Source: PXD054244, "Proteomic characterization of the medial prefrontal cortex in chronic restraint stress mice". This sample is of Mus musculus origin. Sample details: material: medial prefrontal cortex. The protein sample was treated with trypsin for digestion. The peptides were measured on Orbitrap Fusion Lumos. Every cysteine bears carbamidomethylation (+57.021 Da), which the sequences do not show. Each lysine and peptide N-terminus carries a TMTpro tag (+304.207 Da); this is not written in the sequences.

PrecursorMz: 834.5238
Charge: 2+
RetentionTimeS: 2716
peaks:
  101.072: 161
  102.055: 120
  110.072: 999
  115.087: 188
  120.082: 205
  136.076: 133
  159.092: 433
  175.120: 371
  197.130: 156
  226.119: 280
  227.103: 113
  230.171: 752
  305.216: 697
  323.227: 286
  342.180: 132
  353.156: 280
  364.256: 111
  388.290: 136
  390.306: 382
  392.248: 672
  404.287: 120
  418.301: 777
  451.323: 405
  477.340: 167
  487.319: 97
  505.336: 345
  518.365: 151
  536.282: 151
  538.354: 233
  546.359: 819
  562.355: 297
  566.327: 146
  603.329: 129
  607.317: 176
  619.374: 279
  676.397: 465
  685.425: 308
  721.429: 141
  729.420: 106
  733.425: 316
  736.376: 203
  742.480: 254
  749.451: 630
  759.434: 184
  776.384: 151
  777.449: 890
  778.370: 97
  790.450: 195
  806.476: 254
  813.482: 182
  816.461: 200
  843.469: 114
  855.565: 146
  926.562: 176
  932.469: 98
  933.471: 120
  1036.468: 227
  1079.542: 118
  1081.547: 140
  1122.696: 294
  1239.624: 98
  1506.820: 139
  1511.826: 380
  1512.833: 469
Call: LQPVLQFSK - confident, 99%
Modified residues: only the fixed ones; Monoisotopic mass: 1667.0267 Da; Precursor mass error: +3.8 ppm; Intensity explained: 29%; Bond coverage: 7 of 8; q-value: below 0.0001; Protein: Spastin (Spast, Q9QYY8); Taxon: Mus musculus; Observed mass: 1667.033 Da; Residues the ladder does not order: P3-V4
Assignments: 101.072 = imm Q, 120.082 = imm F, 305.216 = whole tag, 390.306 = a1, 418.301 = b1, 451.323 = y1, 518.365 = a2, 538.354 = y2, 546.359 = b2, 685.425 = y3, 742.480 = b4, 813.482 = y4, 855.565 = b5, 926.562 = y5, 1122.696 = y7